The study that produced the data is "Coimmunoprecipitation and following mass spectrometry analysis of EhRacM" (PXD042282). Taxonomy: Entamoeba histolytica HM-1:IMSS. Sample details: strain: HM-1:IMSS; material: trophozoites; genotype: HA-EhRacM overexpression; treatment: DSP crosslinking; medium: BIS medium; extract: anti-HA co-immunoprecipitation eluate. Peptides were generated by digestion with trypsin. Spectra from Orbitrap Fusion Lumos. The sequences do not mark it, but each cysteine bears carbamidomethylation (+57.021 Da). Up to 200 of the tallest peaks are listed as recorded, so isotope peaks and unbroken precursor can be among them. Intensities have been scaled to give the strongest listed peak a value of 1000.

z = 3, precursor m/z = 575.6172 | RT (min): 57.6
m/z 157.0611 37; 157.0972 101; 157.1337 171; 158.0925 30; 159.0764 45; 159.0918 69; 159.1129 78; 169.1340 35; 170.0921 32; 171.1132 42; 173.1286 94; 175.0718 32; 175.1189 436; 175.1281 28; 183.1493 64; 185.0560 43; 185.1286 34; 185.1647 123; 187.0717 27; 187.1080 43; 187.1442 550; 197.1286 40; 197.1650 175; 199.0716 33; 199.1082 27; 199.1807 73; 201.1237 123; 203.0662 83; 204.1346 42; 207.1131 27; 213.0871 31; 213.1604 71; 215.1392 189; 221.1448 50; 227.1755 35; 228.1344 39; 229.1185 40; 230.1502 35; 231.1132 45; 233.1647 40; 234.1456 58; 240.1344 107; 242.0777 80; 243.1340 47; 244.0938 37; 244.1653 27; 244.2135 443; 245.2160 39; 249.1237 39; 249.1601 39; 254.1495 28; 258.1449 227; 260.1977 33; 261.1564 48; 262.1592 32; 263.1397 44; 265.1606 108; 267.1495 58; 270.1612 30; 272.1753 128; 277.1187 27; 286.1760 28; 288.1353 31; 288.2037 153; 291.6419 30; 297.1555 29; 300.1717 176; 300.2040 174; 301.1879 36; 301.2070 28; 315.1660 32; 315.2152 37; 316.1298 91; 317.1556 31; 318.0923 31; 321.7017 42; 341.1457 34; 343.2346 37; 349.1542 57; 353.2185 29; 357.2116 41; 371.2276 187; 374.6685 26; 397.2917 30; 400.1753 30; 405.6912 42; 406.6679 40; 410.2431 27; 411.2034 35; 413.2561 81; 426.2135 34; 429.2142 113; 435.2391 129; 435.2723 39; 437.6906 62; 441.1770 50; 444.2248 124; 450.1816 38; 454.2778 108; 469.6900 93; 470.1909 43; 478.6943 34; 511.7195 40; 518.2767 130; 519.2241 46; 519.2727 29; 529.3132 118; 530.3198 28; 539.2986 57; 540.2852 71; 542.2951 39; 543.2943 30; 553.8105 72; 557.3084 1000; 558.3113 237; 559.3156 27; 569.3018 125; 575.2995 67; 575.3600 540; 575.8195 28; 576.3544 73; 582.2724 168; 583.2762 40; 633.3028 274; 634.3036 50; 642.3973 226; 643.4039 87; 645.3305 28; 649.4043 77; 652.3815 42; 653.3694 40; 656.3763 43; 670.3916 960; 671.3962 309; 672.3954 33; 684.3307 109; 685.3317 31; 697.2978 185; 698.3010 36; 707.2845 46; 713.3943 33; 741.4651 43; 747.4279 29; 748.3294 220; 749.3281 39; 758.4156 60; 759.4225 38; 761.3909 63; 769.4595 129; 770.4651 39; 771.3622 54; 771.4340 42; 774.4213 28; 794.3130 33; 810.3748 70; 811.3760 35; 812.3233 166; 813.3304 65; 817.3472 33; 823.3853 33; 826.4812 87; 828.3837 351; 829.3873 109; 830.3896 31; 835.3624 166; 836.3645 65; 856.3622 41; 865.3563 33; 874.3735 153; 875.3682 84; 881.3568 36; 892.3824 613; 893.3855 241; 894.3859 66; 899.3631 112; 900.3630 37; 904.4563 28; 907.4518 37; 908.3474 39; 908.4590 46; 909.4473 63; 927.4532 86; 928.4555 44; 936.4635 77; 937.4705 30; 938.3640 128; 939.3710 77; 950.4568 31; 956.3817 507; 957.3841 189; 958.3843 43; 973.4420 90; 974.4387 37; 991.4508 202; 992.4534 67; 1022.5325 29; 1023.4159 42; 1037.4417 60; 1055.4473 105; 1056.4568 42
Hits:
1. KEWIIVGSDDM(ox)M(ox)IR [99%]
Mods: oxidation on M11 and oxidation on M12 | Molecular formula: C74H121N19O24S2 | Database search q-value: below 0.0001 | Source protein: Coatomer subunit beta' (EHI_004590, A0A8U0WQ02) | Species: Entamoeba histolytica | Measured neutral mass: 1723.830 Da | Residues the ladder does not order: K1-E2
Peak labels:
| m/z | ion |
|---|---|
| 158.0925 | y1-NH3 |
| 159.0918 | immonium W |
| 175.1189 | y1 |
| 230.1502 | a2 |
| 240.1344 | b2-H2O |
| 258.1449 | b2 |
| 288.2037 | y2 |
| 291.6419 | y4^2+ |
| 317.1556 | y5-CH4SO^2+ |
| 318.0923 | SDD internal |
| 349.1542 | y5^2+ |
| 357.2116 | IVGS internal |
| 374.6685 | y6-CH4SO^2+ |
| 406.6679 | y6^2+ |
| 411.2034 | EWI-H2O internal |
| 413.2561 | WII internal |
| 426.2135 | b3-H2O |
| 429.2142 | EWI internal |
| 435.2391 | y3 |
| 441.1770 | y7-H2O^2+ |
| 444.2248 | b3 |
| 450.1816 | y7^2+ |
| 469.6900 | y8-H2O^2+ |
| 470.1909 | y8-H2O^2+ isotope |
| 478.6943 | y8^2+ |
| 518.2767 | y4-CH4SO |
| 519.2241 | y9-H2O^2+ |
| 529.3132 | a4 |
| 530.3198 | a4 isotope |
| 539.2986 | b4-H2O |
| 540.2852 | b4-NH3 |
| 542.2951 | EWII internal |
| 557.3084 | b4 |
| 558.3113 | b4 isotope |
| 559.3156 | b4 2nd isotope |
| 582.2724 | y4 |
| 583.2762 | y4 isotope |
| 633.3028 | y5-CH4SO |
| 634.3036 | y5-CH4SO isotope |
| 642.3973 | a5 |
| 643.4039 | a5 isotope |
| 652.3815 | b5-H2O |
| 653.3694 | b5-NH3 |
| 670.3916 | b5 |
| 671.3962 | b5 isotope |
| 672.3954 | b5 2nd isotope |
| 697.2978 | y5 |
| 698.3010 | y5 isotope |
| 741.4651 | a6 |
| 748.3294 | y6-CH4SO |
| 749.3281 | y6-CH4SO isotope |
| 769.4595 | b6 |
| 770.4651 | b6 isotope |
| 794.3130 | y6-H2O |
| 812.3233 | y6 |
| 813.3304 | y6 isotope |
| 826.4812 | b7 |
| 835.3624 | y7-CH4SO |
| 836.3645 | y7-CH4SO isotope |
| 881.3568 | y7-H2O |
| 892.3824 | y8-CH4SO |
| 893.3855 | y8-CH4SO isotope |
| 894.3859 | y8-CH4SO 2nd isotope |
| 899.3631 | y7 |
| 900.3630 | y7 isotope |
| 938.3640 | y8-H2O |
| 939.3710 | y8-H2O isotope |
| 956.3817 | y8 |
| 957.3841 | y8 isotope |
| 958.3843 | y8 2nd isotope |
| 991.4508 | y9-CH4SO |
| 992.4534 | y9-CH4SO isotope |
| 1037.4417 | y9-H2O |
| 1055.4473 | y9 |
| 1056.4568 | y9 isotope |